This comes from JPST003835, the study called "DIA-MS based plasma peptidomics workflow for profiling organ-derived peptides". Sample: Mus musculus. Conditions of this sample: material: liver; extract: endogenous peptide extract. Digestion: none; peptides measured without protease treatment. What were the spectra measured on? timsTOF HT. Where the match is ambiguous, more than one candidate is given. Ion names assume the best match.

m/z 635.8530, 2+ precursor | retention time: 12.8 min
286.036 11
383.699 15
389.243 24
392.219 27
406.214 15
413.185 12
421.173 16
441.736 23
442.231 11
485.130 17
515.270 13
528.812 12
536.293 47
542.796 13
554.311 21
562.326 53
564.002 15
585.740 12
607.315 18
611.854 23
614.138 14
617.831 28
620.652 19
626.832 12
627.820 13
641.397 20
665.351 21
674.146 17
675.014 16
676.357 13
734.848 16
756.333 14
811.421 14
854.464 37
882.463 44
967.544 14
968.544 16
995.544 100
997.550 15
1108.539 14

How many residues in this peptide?
The peptide has 10 residues.

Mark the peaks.
y3 +LKE (389.243); b4 (536.293); b6 +QF (811.421); b6^2+ (406.214); b7 +A (882.463); b7^2+ (441.736); b8 +L (995.544); b9^2+ +K (562.326); y7-H2O (854.464); prec-H2O^2+ (626.832)

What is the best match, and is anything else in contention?
RLEHQFALKE, 99%

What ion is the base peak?
m/z 995.544 is labelled b8, which refers to the first 8 residues (RLEHQFAL), charge 1+.

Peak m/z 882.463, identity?
m/z 882.463: b7, the first 7 residues (RLEHQFA), charge 1+.

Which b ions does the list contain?
b4, b6, b7, b8 and b9.

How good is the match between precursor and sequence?
Calculated m/z 635.8488 implies an error of +6.7 ppm.